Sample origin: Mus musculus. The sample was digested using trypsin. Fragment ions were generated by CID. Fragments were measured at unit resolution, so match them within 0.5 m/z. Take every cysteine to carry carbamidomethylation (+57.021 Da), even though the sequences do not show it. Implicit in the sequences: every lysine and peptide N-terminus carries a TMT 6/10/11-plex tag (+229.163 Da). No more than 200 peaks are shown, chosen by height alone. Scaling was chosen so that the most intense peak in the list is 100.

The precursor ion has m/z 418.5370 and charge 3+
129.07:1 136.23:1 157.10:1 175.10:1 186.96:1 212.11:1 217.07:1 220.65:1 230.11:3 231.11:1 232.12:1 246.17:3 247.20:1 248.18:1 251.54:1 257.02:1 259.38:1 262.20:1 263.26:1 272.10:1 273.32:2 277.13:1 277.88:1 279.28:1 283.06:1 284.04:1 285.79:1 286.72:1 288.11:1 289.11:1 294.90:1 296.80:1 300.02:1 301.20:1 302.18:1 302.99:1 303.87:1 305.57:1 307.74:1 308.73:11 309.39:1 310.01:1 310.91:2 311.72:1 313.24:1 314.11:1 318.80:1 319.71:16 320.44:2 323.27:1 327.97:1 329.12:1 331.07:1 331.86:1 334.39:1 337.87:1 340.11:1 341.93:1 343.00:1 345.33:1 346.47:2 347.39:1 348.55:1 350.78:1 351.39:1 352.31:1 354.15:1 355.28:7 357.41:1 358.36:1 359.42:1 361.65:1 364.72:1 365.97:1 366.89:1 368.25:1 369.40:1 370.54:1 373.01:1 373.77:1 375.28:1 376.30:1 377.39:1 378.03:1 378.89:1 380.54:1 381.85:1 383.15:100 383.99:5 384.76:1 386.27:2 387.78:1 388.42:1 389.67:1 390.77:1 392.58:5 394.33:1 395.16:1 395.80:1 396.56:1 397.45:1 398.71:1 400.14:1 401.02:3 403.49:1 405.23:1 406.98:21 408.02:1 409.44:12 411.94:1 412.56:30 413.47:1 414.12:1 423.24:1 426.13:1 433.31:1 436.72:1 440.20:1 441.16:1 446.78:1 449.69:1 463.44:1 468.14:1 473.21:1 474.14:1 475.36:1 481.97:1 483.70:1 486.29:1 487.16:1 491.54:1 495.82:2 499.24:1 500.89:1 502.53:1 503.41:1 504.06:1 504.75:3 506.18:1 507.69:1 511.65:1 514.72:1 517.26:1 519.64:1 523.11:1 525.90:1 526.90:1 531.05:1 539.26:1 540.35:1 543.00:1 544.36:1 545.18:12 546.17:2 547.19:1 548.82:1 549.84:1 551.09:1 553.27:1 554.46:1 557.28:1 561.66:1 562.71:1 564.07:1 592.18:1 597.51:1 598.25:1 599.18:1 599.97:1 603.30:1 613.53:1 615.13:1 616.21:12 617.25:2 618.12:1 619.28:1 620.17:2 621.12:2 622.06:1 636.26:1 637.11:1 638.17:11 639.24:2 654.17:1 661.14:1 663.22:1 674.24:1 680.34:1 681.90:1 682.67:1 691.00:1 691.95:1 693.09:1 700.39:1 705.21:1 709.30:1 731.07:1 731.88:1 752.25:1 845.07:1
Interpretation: EDAANN[Deamidated]YAR (0.75); or EDAAN[Deamidated]NYAR (0.20)
Observed mass: 1252.589 Da
Marked peaks (first sequence):
ion	m/z
y2	246.17
b4 2+	308.73
y5 2+	319.71
y6 2+	355.28
p-H2O 3+	412.56
b7-H2O 2+	495.82
b7 2+	504.75
b3	545.18
b3 isotope	546.17
b4	616.21
b4 isotope	617.25
y5	638.17
y5 isotope	639.24